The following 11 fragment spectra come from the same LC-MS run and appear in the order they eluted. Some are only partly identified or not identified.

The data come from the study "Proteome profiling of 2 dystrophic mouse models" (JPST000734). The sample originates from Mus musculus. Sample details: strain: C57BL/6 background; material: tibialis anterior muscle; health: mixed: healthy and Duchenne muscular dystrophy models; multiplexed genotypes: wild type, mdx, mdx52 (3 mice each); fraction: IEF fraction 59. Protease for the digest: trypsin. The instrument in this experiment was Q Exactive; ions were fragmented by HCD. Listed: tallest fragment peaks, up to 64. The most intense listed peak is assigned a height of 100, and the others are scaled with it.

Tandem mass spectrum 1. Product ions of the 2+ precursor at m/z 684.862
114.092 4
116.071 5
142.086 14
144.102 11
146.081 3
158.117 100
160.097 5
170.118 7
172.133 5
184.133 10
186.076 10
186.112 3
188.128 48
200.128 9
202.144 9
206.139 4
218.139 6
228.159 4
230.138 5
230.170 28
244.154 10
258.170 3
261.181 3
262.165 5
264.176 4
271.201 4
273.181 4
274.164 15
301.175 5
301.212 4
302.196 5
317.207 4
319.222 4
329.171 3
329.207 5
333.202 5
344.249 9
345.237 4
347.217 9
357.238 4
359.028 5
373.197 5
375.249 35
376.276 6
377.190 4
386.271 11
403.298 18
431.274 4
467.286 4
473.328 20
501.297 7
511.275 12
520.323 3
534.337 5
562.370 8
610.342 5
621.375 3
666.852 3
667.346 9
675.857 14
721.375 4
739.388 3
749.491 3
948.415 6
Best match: [TMT6plex]-RDEEVPK[TMT6plex], carrying a calcium ion in place of two protons (+37.947 Da) at an undetermined site (0.40)
Ion assignments:
114.092 4 unknown
116.071 5 unknown
142.086 14 unknown
144.102 11 unknown
146.081 3 unknown
158.117 100 unknown
160.097 5 unknown
170.118 7 unknown
172.133 5 unknown
184.133 10 unknown
186.076 10 unknown
186.112 3 unknown
188.128 48 unknown
200.128 9 unknown
202.144 9 unknown
206.139 4 unknown
218.139 6 unknown
228.159 4 unknown
230.138 5 unknown
230.170 28 whole tag
244.154 10 unknown
258.170 3 unknown
261.181 3 unknown
262.165 5 unknown
264.176 4 unknown
271.201 4 unknown
273.181 4 unknown
274.164 15 unknown
301.175 5 unknown
301.212 4 unknown
302.196 5 unknown
317.207 4 unknown
319.222 4 unknown
329.171 3 unknown
329.207 5 unknown
333.202 5 unknown
344.249 9 unknown
345.237 4 unknown
347.217 9 unknown
357.238 4 unknown
359.028 5 unknown
373.197 5 unknown
375.249 35 unknown
376.276 6 y1
377.190 4 unknown
386.271 11 b1
403.298 18 unknown
431.274 4 unknown
467.286 4 unknown
473.328 20 y2
501.297 7 b2
511.275 12 unknown
520.323 3 unknown
534.337 5 unknown
562.370 8 unknown
610.342 5 unknown
621.375 3 unknown
666.852 3 unknown
667.346 9 unknown
675.857 14 precursor-H2O++
721.375 4 y4-H2O
739.388 3 y4
749.491 3 unknown
948.415 6 unknown

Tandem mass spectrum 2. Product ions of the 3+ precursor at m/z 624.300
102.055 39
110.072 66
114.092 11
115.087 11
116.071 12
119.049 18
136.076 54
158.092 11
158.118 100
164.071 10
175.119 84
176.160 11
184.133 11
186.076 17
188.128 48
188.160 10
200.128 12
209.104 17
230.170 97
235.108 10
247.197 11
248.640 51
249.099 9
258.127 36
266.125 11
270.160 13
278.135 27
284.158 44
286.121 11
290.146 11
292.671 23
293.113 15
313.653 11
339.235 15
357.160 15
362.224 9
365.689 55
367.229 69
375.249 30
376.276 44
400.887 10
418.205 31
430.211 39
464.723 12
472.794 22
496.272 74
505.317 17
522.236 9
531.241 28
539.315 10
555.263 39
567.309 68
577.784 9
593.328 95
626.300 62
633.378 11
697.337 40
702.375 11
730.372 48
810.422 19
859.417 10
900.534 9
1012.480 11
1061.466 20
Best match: unidentified

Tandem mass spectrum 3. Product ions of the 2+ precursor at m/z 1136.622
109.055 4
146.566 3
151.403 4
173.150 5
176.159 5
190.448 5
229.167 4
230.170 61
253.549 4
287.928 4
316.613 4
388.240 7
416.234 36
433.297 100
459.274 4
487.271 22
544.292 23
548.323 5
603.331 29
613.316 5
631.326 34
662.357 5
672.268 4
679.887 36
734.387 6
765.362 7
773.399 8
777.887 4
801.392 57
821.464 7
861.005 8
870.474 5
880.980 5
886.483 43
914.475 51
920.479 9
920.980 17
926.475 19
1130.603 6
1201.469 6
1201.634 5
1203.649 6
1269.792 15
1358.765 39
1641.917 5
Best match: [TMT6plex]-GEAGSP[Oxidation]GIP[Oxidation]GPK[TMT6plex]GEDGK[TMT6plex] (0.70)
Ion assignments:
109.055 4 unknown
146.566 3 unknown
151.403 4 unknown
173.150 5 unknown
176.159 5 unknown
190.448 5 unknown
229.167 4 unknown
230.170 61 whole tag
253.549 4 unknown
287.928 4 unknown
316.613 4 unknown
388.240 7 a2
416.234 36 b2
433.297 100 y2
459.274 4 a3
487.271 22 b3
544.292 23 b4
548.323 5 y3
603.331 29 a5
613.316 5 b5-H2O
631.326 34 b5
662.357 5 unknown
672.268 4 unknown
679.887 36 y9++
734.387 6 y5
765.362 7 unknown
773.399 8 a7
777.887 4 unknown
801.392 57 b7
821.464 7 y12++
861.005 8 unknown
870.474 5 unknown
880.980 5 unknown
886.483 43 a8
914.475 51 b8
920.479 9 b15++
920.980 17 b15++ iso1
926.475 19 unknown
1130.603 6 unknown
1201.469 6 unknown
1201.634 5 unknown
1203.649 6 unknown
1269.792 15 unknown
1358.765 39 y9
1641.917 5 y12

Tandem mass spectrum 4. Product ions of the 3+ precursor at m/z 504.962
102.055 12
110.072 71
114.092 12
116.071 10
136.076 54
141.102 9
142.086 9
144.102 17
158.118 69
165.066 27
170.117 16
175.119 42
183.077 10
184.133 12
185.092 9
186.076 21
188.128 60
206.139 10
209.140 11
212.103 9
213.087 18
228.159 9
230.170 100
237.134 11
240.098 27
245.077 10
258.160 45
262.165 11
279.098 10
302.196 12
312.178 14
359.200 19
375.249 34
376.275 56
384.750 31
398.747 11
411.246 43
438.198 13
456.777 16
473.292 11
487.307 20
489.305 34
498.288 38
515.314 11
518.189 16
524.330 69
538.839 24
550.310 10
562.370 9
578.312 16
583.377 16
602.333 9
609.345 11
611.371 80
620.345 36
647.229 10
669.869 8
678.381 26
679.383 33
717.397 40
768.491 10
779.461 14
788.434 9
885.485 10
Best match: [TMT6plex]-Q[Deamidated]RLPAPDEK[TMT6plex] (0.90)
Ion assignments:
102.055 12 imm. E
110.072 71 unknown
114.092 12 unknown
116.071 10 unknown
136.076 54 unknown
141.102 9 unknown
142.086 9 unknown
144.102 17 unknown
158.118 69 unknown
165.066 27 unknown
170.117 16 unknown
175.119 42 unknown
183.077 10 unknown
184.133 12 unknown
185.092 9 unknown
186.076 21 unknown
188.128 60 unknown
206.139 10 unknown
209.140 11 unknown
212.103 9 unknown
213.087 18 unknown
228.159 9 unknown
230.170 100 whole tag
237.134 11 unknown
240.098 27 unknown
245.077 10 unknown
258.160 45 b2++
262.165 11 unknown
279.098 10 unknown
302.196 12 unknown
312.178 14 unknown
359.200 19 y4++
375.249 34 unknown
376.275 56 y1
384.750 31 unknown
398.747 11 b5++
411.246 43 unknown
438.198 13 unknown
456.777 16 unknown
473.292 11 unknown
487.307 20 y2-H2O
489.305 34 unknown
498.288 38 b2-NH3
515.314 11 b2
518.189 16 unknown
524.330 69 unknown
538.839 24 unknown
550.310 10 unknown
562.370 9 unknown
578.312 16 unknown
583.377 16 unknown
602.333 9 y3-H2O
609.345 11 unknown
611.371 80 b3-NH3
620.345 36 y3
647.229 10 unknown
669.869 8 unknown
678.381 26 unknown
679.383 33 unknown
717.397 40 y4
768.491 10 unknown
779.461 14 b5-NH3
788.434 9 y5
885.485 10 y6

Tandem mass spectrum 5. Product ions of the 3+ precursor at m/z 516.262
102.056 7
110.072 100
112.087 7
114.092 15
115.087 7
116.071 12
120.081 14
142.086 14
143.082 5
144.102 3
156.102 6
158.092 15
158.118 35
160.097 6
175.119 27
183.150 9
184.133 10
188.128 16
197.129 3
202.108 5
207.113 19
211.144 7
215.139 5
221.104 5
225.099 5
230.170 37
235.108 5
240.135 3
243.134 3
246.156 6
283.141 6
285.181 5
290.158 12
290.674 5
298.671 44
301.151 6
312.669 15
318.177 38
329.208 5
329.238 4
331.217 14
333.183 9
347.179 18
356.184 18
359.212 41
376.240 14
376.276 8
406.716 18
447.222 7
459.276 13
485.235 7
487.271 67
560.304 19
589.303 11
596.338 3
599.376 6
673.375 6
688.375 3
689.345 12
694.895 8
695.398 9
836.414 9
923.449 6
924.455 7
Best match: [TMT6plex]-EQHSFELEE[Methyl]R (0.90)
Ion assignments:
102.056 7 imm. E
110.072 100 imm. H
112.087 7 imm. R-NH3
114.092 15 unknown
115.087 7 unknown
116.071 12 unknown
120.081 14 imm. F
142.086 14 unknown
143.082 5 unknown
144.102 3 unknown
156.102 6 unknown
158.092 15 y1-NH3
158.118 35 unknown
160.097 6 unknown
175.119 27 y1
183.150 9 unknown
184.133 10 unknown
188.128 16 unknown
197.129 3 unknown
202.108 5 unknown
207.113 19 internal SF-CO
211.144 7 unknown
215.139 5 internal EL-CO
221.104 5 unknown
225.099 5 internal HS
230.170 37 whole tag
235.108 5 internal SF
240.135 3 unknown
243.134 3 internal EL
246.156 6 unknown
283.141 6 unknown
285.181 5 unknown
290.158 12 unknown
290.674 5 unknown
298.671 44 unknown
301.151 6 y2-NH3
312.669 15 b3++
318.177 38 y2
329.208 5 unknown
329.238 4 unknown
331.217 14 a1
333.183 9 unknown
347.179 18 b4-H2O++
356.184 18 b4++
359.212 41 b1
376.240 14 unknown
376.276 8 unknown
406.716 18 unknown
447.222 7 y3
459.276 13 a2
485.235 7 b6-H2O++
487.271 67 b2
560.304 19 y4
589.303 11 unknown
596.338 3 a3
599.376 6 unknown
673.375 6 unknown
688.375 3 unknown
689.345 12 y5
694.895 8 unknown
695.398 9 unknown
836.414 9 y6
923.449 6 y7
924.455 7 y7 iso1

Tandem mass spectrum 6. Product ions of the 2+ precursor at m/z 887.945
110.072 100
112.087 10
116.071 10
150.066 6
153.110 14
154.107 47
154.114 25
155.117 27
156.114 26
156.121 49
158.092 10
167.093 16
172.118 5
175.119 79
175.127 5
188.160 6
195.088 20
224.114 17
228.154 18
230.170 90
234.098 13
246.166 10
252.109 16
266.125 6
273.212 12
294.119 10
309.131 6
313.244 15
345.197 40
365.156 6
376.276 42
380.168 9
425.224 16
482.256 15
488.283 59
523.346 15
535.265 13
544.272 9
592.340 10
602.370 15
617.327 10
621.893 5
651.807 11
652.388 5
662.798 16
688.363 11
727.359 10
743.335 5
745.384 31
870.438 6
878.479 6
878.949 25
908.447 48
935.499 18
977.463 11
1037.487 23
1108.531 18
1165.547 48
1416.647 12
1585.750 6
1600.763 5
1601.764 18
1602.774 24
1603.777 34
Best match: no peptide assigned

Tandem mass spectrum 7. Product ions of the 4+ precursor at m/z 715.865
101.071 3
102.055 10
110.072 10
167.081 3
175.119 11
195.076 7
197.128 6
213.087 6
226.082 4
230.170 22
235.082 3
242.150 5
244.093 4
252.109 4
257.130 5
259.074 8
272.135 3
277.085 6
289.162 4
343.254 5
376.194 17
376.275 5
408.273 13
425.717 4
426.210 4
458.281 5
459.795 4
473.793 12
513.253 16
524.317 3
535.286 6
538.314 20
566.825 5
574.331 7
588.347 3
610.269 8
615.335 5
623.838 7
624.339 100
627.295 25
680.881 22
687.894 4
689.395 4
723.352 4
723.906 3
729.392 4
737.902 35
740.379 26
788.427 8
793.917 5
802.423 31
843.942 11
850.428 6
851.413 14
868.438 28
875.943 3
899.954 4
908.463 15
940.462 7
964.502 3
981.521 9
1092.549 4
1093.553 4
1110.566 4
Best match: [TMT6plex]-K[Succinyl]K[TMT6plex]MEGDLNEM[Oxidation]EIQLNHSNR (0.90)
Ion assignments:
101.071 3 imm. Q
102.055 10 imm. E
110.072 10 imm. H
167.081 3 unknown
175.119 11 y1
195.076 7 unknown
197.128 6 unknown
213.087 6 unknown
226.082 4 internal NE-H2O
230.170 22 whole tag
235.082 3 unknown
242.150 5 internal IQ
244.093 4 internal NE
252.109 4 internal NH
257.130 5 y4++
259.074 8 internal EM[Oxidation]-H2O
272.135 3 y2-NH3
277.085 6 internal EM[Oxidation]
289.162 4 y2
343.254 5 unknown
376.194 17 y3
376.275 5 unknown
408.273 13 b2++
425.717 4 y7-H2O++
426.210 4 y7-NH3++
458.281 5 b1
459.795 4 unknown
473.793 12 b3++
513.253 16 y4
524.317 3 unknown
535.286 6 b9+++
538.314 20 b4++
566.825 5 b5++
574.331 7 unknown
588.347 3 unknown
610.269 8 y5-NH3
615.335 5 b6-H2O++
623.838 7 unknown
624.339 100 b6++
627.295 25 y5
680.881 22 b7++
687.894 4 unknown
689.395 4 unknown
723.352 4 y6-NH3
723.906 3 unknown
729.392 4 b8-NH3++
737.902 35 b8++
740.379 26 y6
788.427 8 unknown
793.917 5 b9-NH3++
802.423 31 b9++
843.942 11 unknown
850.428 6 y7-H2O
851.413 14 y7-NH3
868.438 28 y7
875.943 3 b10++
899.954 4 unknown
908.463 15 unknown
940.462 7 b11++
964.502 3 y8-NH3
981.521 9 y8
1092.549 4 y9-H2O
1093.553 4 y9-H2O iso1
1110.566 4 y9

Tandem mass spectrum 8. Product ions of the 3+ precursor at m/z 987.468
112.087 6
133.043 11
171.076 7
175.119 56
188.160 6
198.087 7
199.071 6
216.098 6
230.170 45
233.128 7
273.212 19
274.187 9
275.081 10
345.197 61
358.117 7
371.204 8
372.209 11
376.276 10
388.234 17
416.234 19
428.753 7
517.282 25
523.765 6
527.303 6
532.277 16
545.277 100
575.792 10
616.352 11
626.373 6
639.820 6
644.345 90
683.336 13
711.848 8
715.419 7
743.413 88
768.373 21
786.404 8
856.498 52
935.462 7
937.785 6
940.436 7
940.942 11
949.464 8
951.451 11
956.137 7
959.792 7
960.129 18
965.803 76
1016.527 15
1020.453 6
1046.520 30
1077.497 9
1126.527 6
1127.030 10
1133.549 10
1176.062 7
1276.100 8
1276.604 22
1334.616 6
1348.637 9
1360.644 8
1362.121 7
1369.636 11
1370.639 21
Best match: [TMT6plex]-DAEVVLC[Carbamidomethyl]GGTESM[Oxidation]SQSPYC[Carbamidomethyl]VRNVR isolated at M+1 (0.99)
Ion assignments:
112.087 6 imm. R-NH3
133.043 11 imm. C(cam)
171.076 7 unknown
175.119 56 y1
188.160 6 unknown
198.087 7 internal SQ-H2O
199.071 6 unknown
216.098 6 internal SQ
230.170 45 whole tag
233.128 7 unknown
273.212 19 unknown
274.187 9 y2
275.081 10 internal C[Carbamidomethyl]GG
345.197 61 b1
358.117 7 unknown
371.204 8 y3-NH3
372.209 11 unknown
376.276 10 unknown
388.234 17 y3
416.234 19 b2
428.753 7 unknown
517.282 25 a3
523.765 6 y8-NH3++
527.303 6 y4-NH3
532.277 16 y8++
545.277 100 b3
575.792 10 y9++
616.352 11 a4
626.373 6 y5-NH3
639.820 6 y10++
644.345 90 b4
683.336 13 y11++
711.848 8 unknown
715.419 7 a5
743.413 88 b5
768.373 21 unknown
786.404 8 y6-NH3
856.498 52 b6
935.462 7 unknown
937.785 6 unknown
940.436 7 unknown
940.942 11 unknown
949.464 8 y7-NH3
951.451 11 unknown
956.137 7 unknown
959.792 7 unknown
960.129 18 unknown
965.803 76 precursor-CH4SO+++
1016.527 15 b7
1020.453 6 unknown
1046.520 30 y8-NH3
1077.497 9 unknown
1126.527 6 unknown
1127.030 10 unknown
1133.549 10 y9-NH3
1176.062 7 unknown
1276.100 8 unknown
1276.604 22 unknown
1334.616 6 unknown
1348.637 9 y11-NH3
1360.644 8 unknown
1362.121 7 unknown
1369.636 11 unknown
1370.639 21 unknown

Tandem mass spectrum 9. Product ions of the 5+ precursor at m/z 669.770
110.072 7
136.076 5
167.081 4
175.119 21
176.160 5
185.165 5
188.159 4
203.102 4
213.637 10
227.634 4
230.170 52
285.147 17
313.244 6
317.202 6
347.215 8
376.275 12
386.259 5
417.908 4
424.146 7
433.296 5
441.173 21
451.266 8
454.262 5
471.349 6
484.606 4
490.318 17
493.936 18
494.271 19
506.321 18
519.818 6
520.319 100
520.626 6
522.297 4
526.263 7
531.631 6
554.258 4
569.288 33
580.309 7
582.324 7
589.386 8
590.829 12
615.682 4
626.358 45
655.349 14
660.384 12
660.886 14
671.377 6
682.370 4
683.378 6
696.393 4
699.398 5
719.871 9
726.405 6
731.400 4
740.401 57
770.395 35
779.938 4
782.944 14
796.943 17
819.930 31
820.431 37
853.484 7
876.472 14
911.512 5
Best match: [TMT6plex]-SHDLK[TMT6plex]PN[Deamidated]GGNILVTEENK[TMT6plex]EEYIR isolated at M+1 (0.90)
Ion assignments:
110.072 7 imm. H
136.076 5 imm. Y
167.081 4 unknown
175.119 21 y1
176.160 5 unknown
185.165 5 unknown
188.159 4 unknown
203.102 4 unknown
213.637 10 unknown
227.634 4 b2++
230.170 52 whole tag
285.147 17 b3++
313.244 6 unknown
317.202 6 b1
347.215 8 b5+++
376.275 12 unknown
386.259 5 unknown
417.908 4 b7+++
424.146 7 unknown
433.296 5 unknown
441.173 21 internal PN[Deamidated]GGN
451.266 8 y3
454.262 5 b2
471.349 6 internal LK[TMT6plex]
484.606 4 unknown
490.318 17 unknown
493.936 18 b10+++
494.271 19 b10+++ iso1
506.321 18 unknown
519.818 6 unknown
520.319 100 b5++
520.626 6 unknown
522.297 4 unknown
526.263 7 unknown
531.631 6 b11+++
554.258 4 internal PN[Deamidated]GGNI
569.288 33 b3
580.309 7 y4
582.324 7 unknown
589.386 8 unknown
590.829 12 y7++
615.682 4 unknown
626.358 45 b7++
655.349 14 y8++
660.384 12 unknown
660.886 14 unknown
671.377 6 unknown
682.370 4 b4
683.378 6 b9++
696.393 4 unknown
699.398 5 unknown
719.871 9 y9++
726.405 6 unknown
731.400 4 b10-H2O++
740.401 57 b10++
770.395 35 y10++
779.938 4 unknown
782.944 14 unknown
796.943 17 b11++
819.930 31 y11++
820.431 37 y11++ iso1
853.484 7 b12++
876.472 14 y12++
911.512 5 unknown

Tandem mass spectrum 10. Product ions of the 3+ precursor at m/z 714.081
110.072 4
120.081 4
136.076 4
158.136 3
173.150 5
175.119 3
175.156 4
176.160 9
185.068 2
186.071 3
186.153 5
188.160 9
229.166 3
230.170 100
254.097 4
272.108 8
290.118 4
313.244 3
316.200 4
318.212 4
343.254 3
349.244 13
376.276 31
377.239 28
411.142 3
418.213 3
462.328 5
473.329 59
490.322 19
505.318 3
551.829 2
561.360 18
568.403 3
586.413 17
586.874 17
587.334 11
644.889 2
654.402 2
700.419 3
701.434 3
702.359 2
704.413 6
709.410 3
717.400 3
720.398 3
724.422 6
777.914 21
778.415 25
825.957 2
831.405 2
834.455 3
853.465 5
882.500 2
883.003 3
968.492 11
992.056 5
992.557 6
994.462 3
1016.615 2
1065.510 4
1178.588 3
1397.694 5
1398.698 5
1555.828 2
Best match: [TMT6plex]-FLAYEDK[TMT6plex]NDIPK[TMT6plex] (0.99)
Ion assignments:
110.072 4 unknown
120.081 4 imm. F
136.076 4 imm. Y
158.136 3 unknown
173.150 5 unknown
175.119 3 unknown
175.156 4 unknown
176.160 9 unknown
185.068 2 unknown
186.071 3 unknown
186.153 5 unknown
188.160 9 unknown
229.166 3 unknown
230.170 100 whole tag
254.097 4 unknown
272.108 8 unknown
290.118 4 unknown
313.244 3 unknown
316.200 4 unknown
318.212 4 unknown
343.254 3 unknown
349.244 13 a1
376.276 31 y1
377.239 28 b1
411.142 3 unknown
418.213 3 unknown
462.328 5 a2
473.329 59 y2
490.322 19 b2
505.318 3 unknown
551.829 2 unknown
561.360 18 b3
568.403 3 y3-H2O
586.413 17 y3
586.874 17 y6++
587.334 11 internal DK[TMT6plex]N
644.889 2 unknown
654.402 2 unknown
700.419 3 internal K[TMT6plex]NDI
701.434 3 y4
702.359 2 internal DK[TMT6plex]ND
704.413 6 unknown
709.410 3 unknown
717.400 3 unknown
720.398 3 b8++
724.422 6 b4
777.914 21 b9++
778.415 25 b9++ iso1
825.957 2 y10++
831.405 2 unknown
834.455 3 b10++
853.465 5 b5
882.500 2 y11++
883.003 3 y11++ iso1
968.492 11 b6
992.056 5 unknown
992.557 6 unknown
994.462 3 unknown
1016.615 2 unknown
1065.510 4 unknown
1178.588 3 unknown
1397.694 5 unknown
1398.698 5 unknown
1555.828 2 unknown

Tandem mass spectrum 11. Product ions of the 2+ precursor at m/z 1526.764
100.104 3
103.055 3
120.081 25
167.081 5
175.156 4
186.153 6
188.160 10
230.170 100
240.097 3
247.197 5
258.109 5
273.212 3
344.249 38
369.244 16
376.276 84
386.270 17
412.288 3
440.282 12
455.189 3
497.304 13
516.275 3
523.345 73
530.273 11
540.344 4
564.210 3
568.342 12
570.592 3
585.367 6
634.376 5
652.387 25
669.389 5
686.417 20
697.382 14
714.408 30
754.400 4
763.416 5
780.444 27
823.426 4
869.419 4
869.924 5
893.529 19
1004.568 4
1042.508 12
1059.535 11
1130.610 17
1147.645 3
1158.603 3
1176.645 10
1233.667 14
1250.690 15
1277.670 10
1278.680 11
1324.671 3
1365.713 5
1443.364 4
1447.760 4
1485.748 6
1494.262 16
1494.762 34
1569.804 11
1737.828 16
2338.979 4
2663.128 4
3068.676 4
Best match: [TMT6plex]-RAGAEGSSNVFSM[Oxidation]FDQTQIQEFK[TMT6plex] isolated at M+1 (0.99)
Ion assignments:
100.104 3 unknown
103.055 3 unknown
120.081 25 imm. F
167.081 5 unknown
175.156 4 unknown
186.153 6 unknown
188.160 10 unknown
230.170 100 whole tag
240.097 3 internal QE-H2O
247.197 5 unknown
258.109 5 internal QE
273.212 3 unknown
344.249 38 unknown
369.244 16 unknown
376.276 84 y1
386.270 17 b1
412.288 3 unknown
440.282 12 b2-NH3
455.189 3 unknown
497.304 13 b3-NH3
516.275 3 unknown
523.345 73 y2
530.273 11 unknown
540.344 4 unknown
564.210 3 unknown
568.342 12 b4-NH3
570.592 3 unknown
585.367 6 b4
634.376 5 y3-H2O
652.387 25 y3
669.389 5 unknown
686.417 20 a5
697.382 14 b5-NH3
714.408 30 b5
754.400 4 b6-NH3
763.416 5 y4-NH3
780.444 27 y4
823.426 4 unknown
869.419 4 unknown
869.924 5 unknown
893.529 19 y5
1004.568 4 y6-NH3
1042.508 12 b9-NH3
1059.535 11 b9
1130.610 17 a10
1147.645 3 unknown
1158.603 3 b10
1176.645 10 unknown
1233.667 14 y8-NH3
1250.690 15 y8
1277.670 10 unknown
1278.680 11 unknown
1324.671 3 unknown
1365.713 5 y9
1443.364 4 unknown
1447.760 4 unknown
1485.748 6 unknown
1494.262 16 precursor-CH4SO++
1494.762 34 y10-H2O
1569.804 11 unknown
1737.828 16 b15-CH4SO
2338.979 4 unknown
2663.128 4 unknown
3068.676 4 unknown